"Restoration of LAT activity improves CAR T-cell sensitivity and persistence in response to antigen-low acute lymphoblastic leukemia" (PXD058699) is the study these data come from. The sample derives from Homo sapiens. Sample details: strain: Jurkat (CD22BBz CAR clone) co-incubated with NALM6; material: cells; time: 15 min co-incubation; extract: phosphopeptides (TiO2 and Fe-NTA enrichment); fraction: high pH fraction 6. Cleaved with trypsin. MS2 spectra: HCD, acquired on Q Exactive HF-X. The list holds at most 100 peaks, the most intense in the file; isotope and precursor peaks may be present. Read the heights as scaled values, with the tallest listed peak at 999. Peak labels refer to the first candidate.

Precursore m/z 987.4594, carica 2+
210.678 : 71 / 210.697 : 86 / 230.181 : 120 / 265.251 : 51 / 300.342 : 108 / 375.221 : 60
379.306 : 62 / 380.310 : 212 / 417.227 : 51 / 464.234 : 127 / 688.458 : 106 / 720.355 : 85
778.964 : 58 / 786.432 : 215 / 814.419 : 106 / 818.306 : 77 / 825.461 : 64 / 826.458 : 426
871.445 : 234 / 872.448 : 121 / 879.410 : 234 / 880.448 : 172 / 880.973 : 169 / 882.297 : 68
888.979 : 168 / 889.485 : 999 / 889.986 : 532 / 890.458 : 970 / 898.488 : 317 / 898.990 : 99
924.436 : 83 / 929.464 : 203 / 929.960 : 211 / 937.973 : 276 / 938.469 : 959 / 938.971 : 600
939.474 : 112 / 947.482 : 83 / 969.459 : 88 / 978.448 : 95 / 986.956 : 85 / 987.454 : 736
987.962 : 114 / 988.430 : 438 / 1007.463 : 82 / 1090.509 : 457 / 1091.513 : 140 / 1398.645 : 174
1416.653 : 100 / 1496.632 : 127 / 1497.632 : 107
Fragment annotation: 380.310 y3+, 786.432 y7+, 464.234 b3+, 879.410 b7+, 1007.463 b8+, 688.458 y7-H3PO4+, 1090.509 b9-H3PO4+, 1496.632 b13-H3PO4+, 938.469 precursor-H3PO4++, 978.448 precursor-H2O++, 987.454 precursor++, 938.971 precursor-H3PO4++ isotope, 939.474 precursor-H3PO4++ 2nd isotope, 987.962 precursor++ isotope, 1091.513 b9-H3PO4+ isotope, 1497.632 b13-H3PO4+ isotope
Assignment: R(+6.02)WDQTADQT(+79.97)PGAT(+79.97)PK(+4.03)K(+4.03) [0.90]
Modifications: a heavy SILAC label on R1, phosphorylation on T9, phosphorylation on T13, a SILAC label on K15 and a SILAC label on K16
Elemental formula: C71[13C]6H116[2H]8N24O32P2
Share of listed intensity explained: 39%
Backbone bonds with an ion: 5 of 15
Protein match: Splicing factor 3B subunit 1 (SF3B1, O75533)
Species: Homo sapiens
Neutral mass: 1972.904 Da
Residues whose order the peaks leave open: R1-D3, Q4-D7, P10-T13, P14-K16